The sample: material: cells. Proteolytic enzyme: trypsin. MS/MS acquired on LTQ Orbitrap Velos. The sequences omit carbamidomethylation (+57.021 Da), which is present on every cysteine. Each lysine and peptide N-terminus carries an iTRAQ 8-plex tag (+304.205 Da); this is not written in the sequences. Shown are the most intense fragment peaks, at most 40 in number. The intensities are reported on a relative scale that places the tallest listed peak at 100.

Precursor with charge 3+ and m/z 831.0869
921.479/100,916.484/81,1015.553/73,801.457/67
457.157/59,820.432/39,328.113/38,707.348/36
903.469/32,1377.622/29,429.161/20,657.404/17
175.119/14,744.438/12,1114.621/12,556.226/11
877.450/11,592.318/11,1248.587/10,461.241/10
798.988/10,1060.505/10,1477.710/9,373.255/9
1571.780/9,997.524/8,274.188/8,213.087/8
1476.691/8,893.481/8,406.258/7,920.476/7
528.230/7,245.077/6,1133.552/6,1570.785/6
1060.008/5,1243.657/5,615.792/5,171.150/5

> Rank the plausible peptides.
TADDLTPDDEVVDGSGNIVVR
Conf.: 99%

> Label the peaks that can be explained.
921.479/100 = b6,916.484/81 = y9,1015.553/73 = y10,801.457/67 = y8
457.157/59 = int(PDDE),820.432/39 = b5,328.113/38 = int(PDD),707.348/36 = b4
903.469/32 = b6-H2O,1377.622/29 = b10,429.161/20 = int(TPDD),657.404/17 = y6
175.119/14 = y1,744.438/12 = y7,1114.621/12 = y11,556.226/11 = int(PDDEV)
877.450/11 = n/a,592.318/11 = b3,1248.587/10 = b9,461.241/10 = n/a
798.988/10 = n/a,1060.505/10 = n/a,1477.710/9 = n/a,373.255/9 = y3
1571.780/9 = y15 M+1,997.524/8 = n/a,274.188/8 = y2,213.087/8 = int(PD)
1476.691/8 = b11,893.481/8 = a6,406.258/7 = b1,920.476/7 = n/a
528.230/7 = n/a,245.077/6 = int(DE),1133.552/6 = b8,1570.785/6 = y15
1060.008/5 = n/a,1243.657/5 = y12,615.792/5 = n/a,171.150/5 = n/a

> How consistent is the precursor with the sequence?
The calculated m/z is 831.0870, so the error is -0.2 ppm.

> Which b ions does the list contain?
b1, b3, b4, b5, b6, b8, b9, b10 and b11.